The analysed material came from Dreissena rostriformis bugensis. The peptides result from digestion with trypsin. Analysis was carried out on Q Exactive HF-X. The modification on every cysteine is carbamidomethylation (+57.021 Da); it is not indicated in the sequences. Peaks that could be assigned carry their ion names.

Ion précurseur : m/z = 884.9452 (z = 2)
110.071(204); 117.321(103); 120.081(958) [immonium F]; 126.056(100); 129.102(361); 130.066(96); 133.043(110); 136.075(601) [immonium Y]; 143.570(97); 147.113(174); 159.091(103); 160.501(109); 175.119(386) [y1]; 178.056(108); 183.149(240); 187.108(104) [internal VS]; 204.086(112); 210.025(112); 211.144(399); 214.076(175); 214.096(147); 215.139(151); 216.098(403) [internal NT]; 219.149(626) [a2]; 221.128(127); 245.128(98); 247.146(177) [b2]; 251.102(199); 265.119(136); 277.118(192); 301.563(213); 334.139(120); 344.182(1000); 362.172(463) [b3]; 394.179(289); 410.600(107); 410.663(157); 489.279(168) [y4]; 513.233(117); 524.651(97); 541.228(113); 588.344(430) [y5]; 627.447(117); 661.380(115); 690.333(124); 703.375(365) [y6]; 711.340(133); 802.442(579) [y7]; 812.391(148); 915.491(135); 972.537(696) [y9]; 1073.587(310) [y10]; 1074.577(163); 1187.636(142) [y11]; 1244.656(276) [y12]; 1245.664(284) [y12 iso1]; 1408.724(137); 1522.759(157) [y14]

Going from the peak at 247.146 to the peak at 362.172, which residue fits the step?
It works out to 115.026, which fits aspartate (D) (residue mass 115.027).

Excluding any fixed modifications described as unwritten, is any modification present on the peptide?
No, none to report.

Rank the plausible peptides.
FVDYGNTGIVDVSNIR
Estimated confidence: 0.99

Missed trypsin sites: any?
Count: 0.